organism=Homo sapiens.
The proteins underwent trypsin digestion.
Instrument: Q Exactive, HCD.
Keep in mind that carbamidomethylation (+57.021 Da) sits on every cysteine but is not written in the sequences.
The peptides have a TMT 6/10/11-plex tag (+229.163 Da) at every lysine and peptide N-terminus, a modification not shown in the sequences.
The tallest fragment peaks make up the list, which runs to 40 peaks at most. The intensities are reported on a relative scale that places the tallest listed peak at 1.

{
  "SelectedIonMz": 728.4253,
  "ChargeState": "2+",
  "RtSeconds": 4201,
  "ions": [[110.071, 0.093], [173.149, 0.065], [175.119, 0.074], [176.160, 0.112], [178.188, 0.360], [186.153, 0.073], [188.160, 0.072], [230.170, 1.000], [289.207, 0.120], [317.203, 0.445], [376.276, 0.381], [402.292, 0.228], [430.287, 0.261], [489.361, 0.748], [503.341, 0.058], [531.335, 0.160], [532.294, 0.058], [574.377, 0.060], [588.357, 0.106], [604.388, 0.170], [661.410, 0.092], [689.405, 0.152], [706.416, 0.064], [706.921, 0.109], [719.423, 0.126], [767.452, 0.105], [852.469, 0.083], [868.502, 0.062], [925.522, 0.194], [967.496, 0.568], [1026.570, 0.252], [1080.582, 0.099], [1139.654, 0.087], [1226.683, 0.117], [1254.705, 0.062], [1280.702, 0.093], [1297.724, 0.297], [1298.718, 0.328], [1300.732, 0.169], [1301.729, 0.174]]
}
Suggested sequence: SITGTYDLK [very strong]
Mods: only the fixed ones | Molecular formula: C60[13C]8H112N12[15N]2O20 | Theoretical neutral mass: 1454.8386 Da | Explained intensity: 70% | Cleavages seen: 8 of 8 | Protein: Alpha-1-antitrypsin (SERPINA1, P01009) | Residues: 316-324 | Taxon: Homo sapiens | Precursor neutral mass: 1454.836 Da | Specificity: one end was not made by the enzyme | Stretches of unproven order: none
Peak labels: 230.170 (intact tag) | 289.207 (a1) | 317.203 (b1) | 376.276 (y1) | 402.292 (a2) | 430.287 (b2) | 489.361 (y2) | 503.341 (a3) | 531.335 (b3) | 588.357 (b4) | 604.388 (y3) | 661.410 (a5) | 689.405 (b5) | 719.423 (precursor-H2O^2+) | 767.452 (y4) | 852.469 (b6) | 868.502 (y5) | 925.522 (y6) | 967.496 (b7) | 1026.570 (y7) | 1080.582 (b8) | 1139.654 (y8)